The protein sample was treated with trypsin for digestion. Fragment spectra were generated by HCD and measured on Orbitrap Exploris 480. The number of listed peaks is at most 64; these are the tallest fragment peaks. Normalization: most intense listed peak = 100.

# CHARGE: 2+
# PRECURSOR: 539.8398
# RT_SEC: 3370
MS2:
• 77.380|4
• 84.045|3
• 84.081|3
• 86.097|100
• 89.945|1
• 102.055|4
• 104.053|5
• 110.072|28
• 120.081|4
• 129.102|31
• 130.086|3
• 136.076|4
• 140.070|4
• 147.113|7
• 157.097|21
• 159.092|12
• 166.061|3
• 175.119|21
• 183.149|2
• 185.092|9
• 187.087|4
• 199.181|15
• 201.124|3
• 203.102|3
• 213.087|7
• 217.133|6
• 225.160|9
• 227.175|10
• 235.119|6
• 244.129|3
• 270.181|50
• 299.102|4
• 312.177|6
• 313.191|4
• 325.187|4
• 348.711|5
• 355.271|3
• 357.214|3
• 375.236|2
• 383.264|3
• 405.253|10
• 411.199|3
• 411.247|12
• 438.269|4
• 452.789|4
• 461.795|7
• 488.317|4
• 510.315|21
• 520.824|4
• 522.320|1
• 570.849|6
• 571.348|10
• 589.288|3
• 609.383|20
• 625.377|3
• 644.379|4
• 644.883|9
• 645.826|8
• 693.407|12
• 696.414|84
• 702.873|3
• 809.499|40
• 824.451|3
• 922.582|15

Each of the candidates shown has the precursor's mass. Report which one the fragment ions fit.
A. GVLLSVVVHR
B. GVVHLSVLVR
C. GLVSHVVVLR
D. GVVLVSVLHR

A (GVLLSVVVHR). Ion matches (b and y): 15 for A, 5 for B, 6 for C and 6 for D.

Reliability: 0.99
Explained peaks: 86.097 -> imm. L/I, 110.072 -> imm. H, 129.102 -> a2, 157.097 -> b2, 175.119 -> y1, 199.181 -> internal LL-CO, 201.124 -> internal LS, 227.175 -> internal LL, 270.181 -> b3, 312.177 -> y2, 348.711 -> y6^2, 355.271 -> a4, 383.264 -> b4, 405.253 -> y7^2, 411.247 -> y3, 452.789 -> b9^2, 461.795 -> y8^2, 510.315 -> y4, 609.383 -> y5, 696.414 -> y6, 809.499 -> y7, 922.582 -> y8